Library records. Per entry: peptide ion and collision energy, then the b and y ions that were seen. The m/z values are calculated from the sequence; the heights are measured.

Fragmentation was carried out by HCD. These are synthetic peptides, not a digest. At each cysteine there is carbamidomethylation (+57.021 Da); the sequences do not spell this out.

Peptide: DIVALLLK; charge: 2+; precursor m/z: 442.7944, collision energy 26
-----
147.113   2.1% "y1"
229.118   37.9% "b2"
260.197   8.4% "y2"
328.187   6.3% "b3"
328.739   5.3% "y6²⁺"
373.281   6.3% "y3"
399.224   2.1% "b4"
486.365   9.5% "y4"
512.308   1.1% "b5"
557.402   37.9% "y5"
656.471   100.0% "y6"
-----

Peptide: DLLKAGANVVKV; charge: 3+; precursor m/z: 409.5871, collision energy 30
-----
118.086   59.0% "y1"
173.128   6.0% "y3²⁺"
222.663   6.0% "y4²⁺"
229.118   56.0% "b2"
246.181   91.0% "y2"
345.250   61.0% "y3"
443.279   50.0% "y9²⁺"
444.318   11.0% "y4"
499.821   38.0% "y10²⁺"
541.334   17.0% "b5"
555.338   19.0% "b11²⁺"
558.361   9.0% "y5"
598.356   14.0% "b6"
669.393   16.0% "b7"
686.420   22.0% "y7"
757.457   100.0% "y8"
783.436   11.0% "b8"
-----

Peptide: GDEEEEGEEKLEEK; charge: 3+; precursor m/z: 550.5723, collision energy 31
-----
147.113   55.0% "y1"
173.056   56.0% "b2"
276.155   27.0% "y2"
302.098   17.0% "b3"
405.198   11.0% "y3"
481.245   65.0% "y8²⁺"
518.282   20.0% "y4"
545.767   60.0% "y9²⁺"
610.288   85.0% "y10²⁺"
646.377   22.0% "y5"
674.809   100.0% "y11²⁺"
739.331   77.0% "y12²⁺"
775.420   22.0% "y6"
961.484   37.0% "y8"
1090.526   18.0% "y9"
1219.569   8.0% "y10"
-----

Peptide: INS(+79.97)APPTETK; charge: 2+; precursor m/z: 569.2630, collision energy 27
-----
147.113   3.0% "y1"
228.134   21.0% "b2"
248.160   9.0% "y2"
336.682   5.0% "y6²⁺"
377.203   2.0% "y3"
395.133   6.0% "b3"
466.170   2.0% "b4"
478.251   2.0% "y4"
512.721   12.0% "y9²⁺"
575.304   13.0% "y5"
672.356   100.0% "y6"
743.393   12.0% "y7"
910.392   20.0% "y8"
1024.435   9.0% "y9"
-----

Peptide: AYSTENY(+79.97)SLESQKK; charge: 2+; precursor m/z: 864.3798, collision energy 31
-----
147.113   21.0% "y1"
235.108   51.0% "b2"
275.208   22.0% "y2"
322.140   19.0% "b3"
403.266   8.0% "y3"
490.298   59.0% "y4"
552.230   2.0% "b5"
588.768   19.0% "y9²⁺"
619.341   31.0% "y5"
653.290   15.0% "y10²⁺"
703.814   51.0% "y11²⁺"
732.425   18.0% "y6"
747.330   100.0% "y12²⁺"
819.457   55.0% "y7"
828.861   21.0% "y13²⁺"
909.303   7.0% "b7"
1062.487   32.0% "y8"
1176.530   67.0% "y9"
1305.572   23.0% "y10"
1406.620   13.0% "y11"
1493.652   28.0% "y12"
-----

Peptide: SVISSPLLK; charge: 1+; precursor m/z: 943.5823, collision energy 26
-----
187.108   4.0% "b2"
260.197   8.0% "y2"
300.192   6.0% "b3"
387.224   2.0% "b4"
470.334   100.0% "y4"
474.256   6.0% "b5"
557.366   19.0% "y5"
571.309   5.0% "b6"
644.398   30.0% "y6"
684.393   16.0% "b7"
757.482   16.0% "y7"
797.477   14.0% "b8"
-----

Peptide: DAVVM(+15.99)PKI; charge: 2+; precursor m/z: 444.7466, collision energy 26
-----
132.102   4.0% "y1"
187.071   57.0% "b2"
260.197   4.0% "y2"
286.140   21.0% "b3"
302.180   7.0% "y5²⁺"
351.715   19.0% "y6²⁺"
357.250   49.0% "y3"
385.208   3.0% "b4"
387.233   2.0% "y7²⁺"
504.285   32.0% "y4"
532.244   1.0% "b5"
603.353   100.0% "y5"
702.422   64.0% "y6"
773.459   1.0% "y7"
-----

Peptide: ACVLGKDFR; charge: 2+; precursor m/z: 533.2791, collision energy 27
-----
175.119   3.0% "y1"
232.075   48.0% "b2"
322.187   100.0% "y2"
331.143   38.0% "b3"
368.211   5.0% "y6²⁺"
417.745   17.0% "y7²⁺"
437.214   6.0% "y3"
444.228   6.0% "b4"
497.761   21.0% "y8²⁺"
501.249   2.0% "b5"
565.309   5.0% "y4"
622.331   51.0% "y5"
629.344   1.0% "b6"
735.415   48.0% "y6"
744.371   49.0% "b7"
834.483   33.0% "y7"
-----

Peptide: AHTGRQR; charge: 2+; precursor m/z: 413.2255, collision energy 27
-----
175.119   30.0% "y1"
209.103   100.0% "b2"
303.178   11.0% "y2"
309.178   14.0% "y5²⁺"
310.151   15.0% "b3"
326.170   4.0% "b6²⁺"
377.707   44.0% "y6²⁺"
516.300   17.0% "y4"
523.274   10.0% "b5"
617.348   47.0% "y5"
651.332   18.0% "b6"
-----

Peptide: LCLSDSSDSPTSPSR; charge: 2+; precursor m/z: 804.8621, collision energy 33
-----
175.119   6.0% "y1"
262.151   2.0% "y2"
274.122   100.0% "b2"
359.204   33.0% "y3"
387.206   12.0% "b3"
446.236   13.0% "y4"
474.238   3.0% "b4"
547.283   3.0% "y5"
589.265   2.0% "b5"
644.336   39.0% "y6"
676.297   1.0% "b6"
731.368   64.0% "y7"
748.320   1.0% "y14²⁺"
846.395   16.0% "y8"
933.427   25.0% "y9"
1020.459   42.0% "y10"
1135.486   33.0% "y11"
1222.518   73.0% "y12"
1335.602   49.0% "y13"
1495.633   1.0% "y14"
-----

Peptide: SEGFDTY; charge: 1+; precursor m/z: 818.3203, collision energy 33
-----
182.081   11.0% "y1"
217.082   100.0% "b2"
274.103   82.0% "b3"
283.129   22.0% "y2"
421.172   24.0% "b4"
536.199   9.0% "b5"
637.246   5.0% "b6"
-----

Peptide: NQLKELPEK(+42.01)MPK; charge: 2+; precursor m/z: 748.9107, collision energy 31
-----
147.113   7.0% "y1"
243.109   100.0% "b2"
244.166   85.0% "y2"
356.193   46.0% "b3"
375.206   20.0% "y3"
484.288   8.0% "b4"
545.312   16.0% "y4"
561.811   8.0% "b9²⁺"
571.318   13.0% "y9²⁺"
613.330   29.0% "b5"
627.860   18.0% "y10²⁺"
691.889   4.0% "y11²⁺"
726.414   35.0% "b6"
771.407   96.0% "y6"
884.491   42.0% "y7"
952.510   4.0% "b8"
1013.534   84.0% "y8"
1122.615   11.0% "b9"
1141.629   76.0% "y9"
1253.656   30.0% "b10"
1254.713   40.0% "y10"
-----